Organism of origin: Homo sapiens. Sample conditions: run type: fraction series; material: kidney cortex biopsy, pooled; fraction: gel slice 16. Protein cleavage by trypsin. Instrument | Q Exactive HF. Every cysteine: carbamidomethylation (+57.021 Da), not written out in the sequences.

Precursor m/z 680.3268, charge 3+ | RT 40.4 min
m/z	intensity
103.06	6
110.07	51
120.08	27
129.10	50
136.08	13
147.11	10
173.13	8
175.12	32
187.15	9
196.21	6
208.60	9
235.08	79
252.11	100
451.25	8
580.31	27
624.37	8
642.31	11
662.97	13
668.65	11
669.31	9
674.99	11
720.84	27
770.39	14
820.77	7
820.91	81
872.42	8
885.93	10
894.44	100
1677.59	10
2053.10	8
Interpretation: NHFTVAQNERFDEIYR
Probability: 0.90
Not ruled out: none in contention
PTMs: none; Molecular formula: C90H131N27O28; Backbone bonds with an ion: 7 of 15; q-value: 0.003; Source protein: Sulfotransferase 1C2 (SULT1C2, O00338); Location: 267-282; Organism: Homo sapiens; Precursor neutral mass: 2037.959 Da; Residues the ladder does not order: A6-D12, E13-Y15
Matched peaks: {"175.12": "y1", "580.31": "y4", "720.84": "y11²⁺", "770.39": "y12²⁺", "820.91": "y13²⁺", "894.44": "y14²⁺", "642.31": "y15³⁺", "252.11": "b2", "885.93": "y14-NH3²⁺", "235.08": "b2-NH3", "110.07": "imm H", "120.08": "imm F", "136.08": "imm Y"}